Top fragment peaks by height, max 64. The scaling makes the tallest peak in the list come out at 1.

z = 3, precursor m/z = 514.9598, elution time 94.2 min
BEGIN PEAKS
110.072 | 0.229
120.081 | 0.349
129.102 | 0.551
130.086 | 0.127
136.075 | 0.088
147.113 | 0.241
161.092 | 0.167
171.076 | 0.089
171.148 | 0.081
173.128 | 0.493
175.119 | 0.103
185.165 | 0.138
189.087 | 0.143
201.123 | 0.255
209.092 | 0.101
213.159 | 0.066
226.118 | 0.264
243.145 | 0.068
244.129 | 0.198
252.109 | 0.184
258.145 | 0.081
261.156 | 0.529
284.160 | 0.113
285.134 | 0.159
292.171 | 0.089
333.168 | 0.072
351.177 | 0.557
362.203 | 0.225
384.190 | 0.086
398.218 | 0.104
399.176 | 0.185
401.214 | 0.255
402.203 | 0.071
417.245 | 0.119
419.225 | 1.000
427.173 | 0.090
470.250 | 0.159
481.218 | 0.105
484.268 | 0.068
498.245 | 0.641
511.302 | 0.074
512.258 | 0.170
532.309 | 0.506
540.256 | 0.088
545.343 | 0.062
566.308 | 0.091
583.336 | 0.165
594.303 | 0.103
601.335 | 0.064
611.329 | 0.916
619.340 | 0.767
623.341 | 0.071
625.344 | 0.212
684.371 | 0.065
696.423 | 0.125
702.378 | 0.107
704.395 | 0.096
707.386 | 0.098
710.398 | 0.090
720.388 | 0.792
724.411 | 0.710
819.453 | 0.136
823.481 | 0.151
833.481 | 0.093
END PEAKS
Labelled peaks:
m/z 419.23: y4
m/z 611.33: b5
m/z 720.39: y7
m/z 619.34: y6
m/z 724.41: b6
m/z 498.25: b4
m/z 351.18: b3
m/z 129.10: y1-H2O
m/z 261.16: y2
m/z 532.31: y5
m/z 173.13: int VT-CO
m/z 120.08: Imm-F
m/z 201.12: int VT
m/z 401.21: y4-H2O
m/z 147.11: y1
m/z 110.07: Imm-H
m/z 362.20: y3
m/z 244.13: y2-NH3
m/z 399.18: int NHF
m/z 252.11: int NH
m/z 512.26: int NHFI
m/z 161.09: int TS-CO
m/z 583.34: a5
m/z 285.13: int HF
m/z 470.25: a4
m/z 823.48: b7
m/z 189.09: int TS
m/z 185.17: int LV-CO
m/z 819.45: y8
m/z 130.09: y1-NH3
m/z 696.42: a6
m/z 702.38: y7-H2O
m/z 481.22: b4-NH3
m/z 398.22: int HFI
m/z 594.30: b5-NH3
m/z 707.39: b6-NH3
m/z 171.08: int TS-H2O
m/z 258.15: y5-NH3++
m/z 511.30: int HFIL
m/z 333.17: b3-H2O
m/z 243.15: y2-H2O
m/z 213.16: int LV
m/z 601.34: y6-H2O
Peptide candidates:
1) VNHFILVTSLGTNK | 0.99
Chemical formula: C70H115N19O20
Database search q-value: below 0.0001
Residues whose order the peaks leave open: V1-H3

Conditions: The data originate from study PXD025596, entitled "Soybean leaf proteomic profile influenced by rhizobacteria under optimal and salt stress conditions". Species: Glycine max. Conditions of this sample: material: leaf; setting: growth chamber, vermiculite; time: 28 days after planting. The proteins were cleaved with trypsin. Mass spectrometer: Q Exactive HF.